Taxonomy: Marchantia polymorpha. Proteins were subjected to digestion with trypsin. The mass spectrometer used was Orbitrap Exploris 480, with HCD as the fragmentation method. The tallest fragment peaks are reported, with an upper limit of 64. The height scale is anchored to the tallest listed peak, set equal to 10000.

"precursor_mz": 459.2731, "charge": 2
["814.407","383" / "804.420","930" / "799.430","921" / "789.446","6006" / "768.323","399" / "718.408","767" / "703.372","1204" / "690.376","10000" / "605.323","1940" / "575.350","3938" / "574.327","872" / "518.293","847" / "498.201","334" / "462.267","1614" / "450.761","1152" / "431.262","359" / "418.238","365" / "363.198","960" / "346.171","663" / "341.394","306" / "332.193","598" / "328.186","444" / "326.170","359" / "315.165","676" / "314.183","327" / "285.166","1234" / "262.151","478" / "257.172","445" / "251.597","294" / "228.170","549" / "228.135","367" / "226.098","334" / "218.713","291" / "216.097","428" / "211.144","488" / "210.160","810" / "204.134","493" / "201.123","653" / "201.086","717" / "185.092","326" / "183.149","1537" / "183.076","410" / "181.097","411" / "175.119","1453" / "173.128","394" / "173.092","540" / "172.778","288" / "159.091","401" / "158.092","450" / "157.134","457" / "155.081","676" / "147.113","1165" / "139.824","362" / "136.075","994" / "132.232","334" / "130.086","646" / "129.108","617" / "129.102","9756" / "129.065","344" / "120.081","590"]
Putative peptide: KVDLVTSR
Chance of being right: 0.99
PTMs: none
Chemical formula: C39H72N12O13
Cleavages seen: 7 of 7
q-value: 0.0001
Assignments: 158.09: y1-NH3, 173.13: internal-VT-CO, 175.12: y1, 201.12: internal-VT, 210.16: b2-H2O, 211.14: b2-NH3, 228.17: b2, 262.15: y2, 326.17: b3-NH3, 328.19: internal-VDL, 346.17: y3-NH3, 363.20: y3, 450.76: precursor-NH3(2+), 462.27: y4, 575.35: y5, 690.38: y6, 789.45: y7